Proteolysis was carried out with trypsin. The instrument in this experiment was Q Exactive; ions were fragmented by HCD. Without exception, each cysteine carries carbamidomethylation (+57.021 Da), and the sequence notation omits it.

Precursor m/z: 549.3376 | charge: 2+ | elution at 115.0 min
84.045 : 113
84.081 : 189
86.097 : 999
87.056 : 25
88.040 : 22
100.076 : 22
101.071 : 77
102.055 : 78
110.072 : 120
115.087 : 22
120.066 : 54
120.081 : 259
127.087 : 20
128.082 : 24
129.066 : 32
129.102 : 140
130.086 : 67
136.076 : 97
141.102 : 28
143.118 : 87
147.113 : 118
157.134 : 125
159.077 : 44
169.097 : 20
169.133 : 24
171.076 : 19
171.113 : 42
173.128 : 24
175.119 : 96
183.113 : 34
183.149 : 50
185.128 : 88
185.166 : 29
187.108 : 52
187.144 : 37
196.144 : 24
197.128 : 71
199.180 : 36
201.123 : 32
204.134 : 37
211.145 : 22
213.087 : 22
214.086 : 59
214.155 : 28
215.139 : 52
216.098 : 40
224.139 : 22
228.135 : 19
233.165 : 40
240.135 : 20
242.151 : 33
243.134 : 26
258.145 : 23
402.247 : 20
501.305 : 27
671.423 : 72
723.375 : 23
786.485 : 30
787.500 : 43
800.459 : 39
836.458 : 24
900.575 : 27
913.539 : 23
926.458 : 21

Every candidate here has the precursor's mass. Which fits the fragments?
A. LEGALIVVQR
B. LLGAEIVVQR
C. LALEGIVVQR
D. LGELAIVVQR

Select C (LALEGIVVQR).

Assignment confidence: 0.99
Annotated peaks: 86.10: immonium L/I | 157.13: a2+ | 84.05: immonium E-H2O | 175.12: y1+ | 185.13: b2+ | 102.06: immonium E | 101.07: immonium Q | 671.42: y6+ | 800.46: y7+ | 501.31: y4+ | 913.54: y8+ | 402.25: y3+